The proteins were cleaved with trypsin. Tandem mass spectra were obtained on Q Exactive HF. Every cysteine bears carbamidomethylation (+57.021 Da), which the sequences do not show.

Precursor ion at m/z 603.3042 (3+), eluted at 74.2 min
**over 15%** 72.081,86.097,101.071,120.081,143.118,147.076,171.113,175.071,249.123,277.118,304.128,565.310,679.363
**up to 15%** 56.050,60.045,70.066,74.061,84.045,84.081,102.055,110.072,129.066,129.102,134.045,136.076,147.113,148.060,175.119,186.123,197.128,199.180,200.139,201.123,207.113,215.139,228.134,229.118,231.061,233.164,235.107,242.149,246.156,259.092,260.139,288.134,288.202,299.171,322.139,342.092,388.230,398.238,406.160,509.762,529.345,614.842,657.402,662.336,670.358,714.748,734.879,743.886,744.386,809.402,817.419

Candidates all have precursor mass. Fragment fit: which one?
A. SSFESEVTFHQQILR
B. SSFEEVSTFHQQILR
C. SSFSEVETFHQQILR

Candidate B.

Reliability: very high
What each peak is: {"60.045": "a1", "72.081": "imm V", "74.061": "imm T", "84.045": "imm E-H2O", "86.097": "imm L/I", "101.071": "imm Q", "102.055": "imm E", "110.072": "imm H", "120.081": "imm F", "147.076": "a2", "175.071": "b2", "175.119": "y1", "201.123": "internal EV-CO", "207.113": "internal SF-CO", "229.118": "internal EV", "235.107": "internal SF", "242.149": "internal QI", "249.123": "internal TF", "259.092": "internal EE", "277.118": "internal FE", "288.202": "y2", "304.128": "b3-H2O", "322.139": "b3", "406.160": "internal FEE", "529.345": "y4", "565.310": "y9^2", "614.842": "y10^2", "657.402": "y5", "670.358": "y11-H2O^2", "679.363": "y11^2", "734.879": "y12-H2O^2", "743.886": "y12^2", "744.386": "y12^2 M+1", "817.419": "y13^2"}
Likely interfering peptide: AVQVFDLEASK, charge 2, m/z 603.82; its peaks: y1 147.113, b2 171.113, b3 299.171, b4 398.238, y6 662.336, y7 809.402